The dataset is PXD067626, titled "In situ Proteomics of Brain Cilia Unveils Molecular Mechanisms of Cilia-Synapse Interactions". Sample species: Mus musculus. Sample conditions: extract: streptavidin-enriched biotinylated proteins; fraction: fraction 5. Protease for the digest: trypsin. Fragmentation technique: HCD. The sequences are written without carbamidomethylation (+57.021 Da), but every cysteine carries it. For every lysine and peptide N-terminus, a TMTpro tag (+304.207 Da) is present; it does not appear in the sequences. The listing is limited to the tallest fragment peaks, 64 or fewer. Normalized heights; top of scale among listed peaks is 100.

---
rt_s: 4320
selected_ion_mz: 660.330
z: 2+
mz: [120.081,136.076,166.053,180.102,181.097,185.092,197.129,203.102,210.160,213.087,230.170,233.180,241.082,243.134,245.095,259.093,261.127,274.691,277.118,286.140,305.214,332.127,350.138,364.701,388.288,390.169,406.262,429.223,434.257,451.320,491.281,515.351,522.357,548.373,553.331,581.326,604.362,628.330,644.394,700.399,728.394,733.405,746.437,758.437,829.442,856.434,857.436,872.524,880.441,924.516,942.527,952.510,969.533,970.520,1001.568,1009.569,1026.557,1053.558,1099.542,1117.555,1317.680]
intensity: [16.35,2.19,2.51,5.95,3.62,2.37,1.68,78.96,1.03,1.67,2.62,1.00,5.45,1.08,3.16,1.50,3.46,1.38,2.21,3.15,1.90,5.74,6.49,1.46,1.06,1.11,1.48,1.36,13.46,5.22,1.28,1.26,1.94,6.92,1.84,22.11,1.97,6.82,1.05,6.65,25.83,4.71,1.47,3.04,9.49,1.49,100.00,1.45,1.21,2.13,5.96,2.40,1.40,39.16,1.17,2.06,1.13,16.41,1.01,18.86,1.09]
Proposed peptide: EFFEIM(ox)PS
Assignment confidence: confident
Lower-ranked matches: nothing close
Bonds covered: 6 of 7 | Protein match: Propionyl-CoA carboxylase beta chain, mitochondrial (Pccb, Q99MN9) | Observed mass: 1318.645 Da | Cleavage: one end was not made by the enzyme | Order not fixed by the main ion series: P7-S8
Peak annotations:
y2+	203.102
y3+	350.138
b1+	434.257
b2+	581.326
b3+	728.394
b4+	857.436
b5+	970.520
b6+	1117.555
y2-H2O+	185.092
y3-CH4SO+	286.140
y3-H2O+	332.127
b5-H2O+	952.510
b6-CH4SO+	1053.558
b6-H2O+	1099.542
a1+	406.262
a2+	553.331
a3+	700.399
a4+	829.442
a5+	942.527
parent-CH4SO++	628.330
int(EI)	243.134
int(M(ox)P)	245.095
int(IM(ox))	261.127
int(FE)	277.118
int(EIM(ox))	390.169
immonium F	120.081
intact tag	305.214